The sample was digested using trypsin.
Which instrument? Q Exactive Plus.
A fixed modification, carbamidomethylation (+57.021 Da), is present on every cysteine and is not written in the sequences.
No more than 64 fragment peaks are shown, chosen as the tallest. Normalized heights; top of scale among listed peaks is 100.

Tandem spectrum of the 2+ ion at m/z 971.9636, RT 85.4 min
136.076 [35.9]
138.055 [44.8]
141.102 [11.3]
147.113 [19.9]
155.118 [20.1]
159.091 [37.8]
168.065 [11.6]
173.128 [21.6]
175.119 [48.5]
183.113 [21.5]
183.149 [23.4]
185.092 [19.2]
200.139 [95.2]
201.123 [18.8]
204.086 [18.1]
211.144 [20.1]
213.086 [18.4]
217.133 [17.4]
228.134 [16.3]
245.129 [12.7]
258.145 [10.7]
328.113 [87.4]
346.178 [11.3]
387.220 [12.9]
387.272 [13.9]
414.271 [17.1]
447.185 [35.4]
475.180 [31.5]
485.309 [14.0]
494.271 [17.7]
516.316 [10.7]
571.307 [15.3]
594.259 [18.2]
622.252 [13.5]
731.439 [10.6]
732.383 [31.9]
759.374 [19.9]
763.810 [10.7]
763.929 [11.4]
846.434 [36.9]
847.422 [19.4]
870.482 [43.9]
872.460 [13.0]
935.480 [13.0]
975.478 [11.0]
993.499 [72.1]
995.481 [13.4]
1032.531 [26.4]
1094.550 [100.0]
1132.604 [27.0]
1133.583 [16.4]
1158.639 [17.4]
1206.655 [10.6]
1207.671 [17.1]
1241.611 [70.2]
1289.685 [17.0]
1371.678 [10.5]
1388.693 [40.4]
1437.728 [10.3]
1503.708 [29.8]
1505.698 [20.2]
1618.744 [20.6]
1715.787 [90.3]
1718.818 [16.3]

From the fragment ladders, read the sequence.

In neutral form, the 2+ precursor at m/z 971.9636 has a mass of 1941.913 Da.

In the y series, reading runs from the C-terminus and begins at water plus a proton (19.018):
y1 175.119: +156.101 = R
y3 387.272: +212.153 = a gap that may be L/I + V (this step gives no order)
y4 516.316: +129.044 = E
y6 732.383: +216.067 = a gap that may be D + T, or E + S (this step gives no order)
y7 846.434: +114.051 = N
y8 993.499: +147.065 = F
y9 1094.550: +101.051 = T
y10 1241.611: +147.061 = F
y11 1388.693: +147.082 = F
y12 1503.708: +115.015 = D
y13 1618.744: +115.036 = D
y14 1715.787: +97.043 = P
End of the y ladder to MH+: 227.13 = a gap that may be A + R, or L/I + N, or Q + V (this step gives no order)

Partial sequence: [227.13 Da]PDDFFTFN[216.067 Da]E[212.153 Da]R.

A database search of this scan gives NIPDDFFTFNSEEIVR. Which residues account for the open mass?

NI weighs 227.127, for the gap of 227.13.
SE weighs 216.075, for the gap of 216.067.
IV weighs 212.152, for the gap of 212.153.
The peptide's calculated mass is 1941.911 Da.

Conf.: very strong
Ions assigned:
175.119 y1
183.149 IP-CO internal
185.092 PD-CO internal
200.139 a2
211.144 IP internal
213.086 PD internal
228.134 b2
328.113 PDD internal
387.272 y3
475.180 PDDF internal
516.316 y4
622.252 PDDFF internal
732.383 y6
846.434 y7
975.478 y8-H2O
993.499 y8
1094.550 y9
1241.611 y10
1371.678 y11-NH3
1388.693 y11
1503.708 y12
1618.744 y13
1715.787 y14